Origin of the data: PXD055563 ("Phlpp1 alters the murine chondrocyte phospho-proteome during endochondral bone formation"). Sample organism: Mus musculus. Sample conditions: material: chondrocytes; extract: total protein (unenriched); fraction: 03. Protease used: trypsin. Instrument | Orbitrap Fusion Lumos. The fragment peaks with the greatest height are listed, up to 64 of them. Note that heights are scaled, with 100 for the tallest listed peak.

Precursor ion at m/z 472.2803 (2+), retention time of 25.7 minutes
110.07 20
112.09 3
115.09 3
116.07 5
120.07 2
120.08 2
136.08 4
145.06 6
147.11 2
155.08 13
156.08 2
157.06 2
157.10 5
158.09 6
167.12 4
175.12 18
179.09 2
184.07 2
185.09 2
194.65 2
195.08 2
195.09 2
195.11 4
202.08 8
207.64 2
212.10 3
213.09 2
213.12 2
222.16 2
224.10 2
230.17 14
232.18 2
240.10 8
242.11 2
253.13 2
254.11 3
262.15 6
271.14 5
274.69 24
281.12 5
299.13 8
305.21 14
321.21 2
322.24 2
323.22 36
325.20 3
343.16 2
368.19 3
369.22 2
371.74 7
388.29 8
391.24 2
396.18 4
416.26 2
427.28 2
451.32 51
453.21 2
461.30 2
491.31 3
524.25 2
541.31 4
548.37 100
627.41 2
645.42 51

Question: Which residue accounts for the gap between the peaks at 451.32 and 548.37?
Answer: Gap: 97.05 | Match: proline (P) | Residue mass: 97.05

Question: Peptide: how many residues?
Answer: 7 residues long.

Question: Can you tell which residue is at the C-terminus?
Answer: It is lysine (K).

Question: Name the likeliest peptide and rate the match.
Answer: SGGPPPK[TMTpro], 0.95

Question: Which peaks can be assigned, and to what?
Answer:
y1 +K[TMTpro]: 451.32
y2 +P: 548.37
y3 +P: 645.42
y4^2 +P: 371.74
b2 +SG: 145.06
b3 +G: 202.08
b4 +P: 299.13
b5 +P: 396.18
y3-18: 627.41
b3-18: 184.07
b4-18: 281.12
a5: 368.19
int. GP: 155.08
int. PP-28: 167.12
int. PP: 195.11
int. GGP: 212.10
intact tag: 305.21

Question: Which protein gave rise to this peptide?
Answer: RNA-binding motif protein, X chromosome (Rbmx, Q9WV02), residues 157 to 163 (not unique: other genes encoding it, 2).

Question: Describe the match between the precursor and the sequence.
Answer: Taking 472.2802 as the calculated m/z, the error equals +0.1 ppm.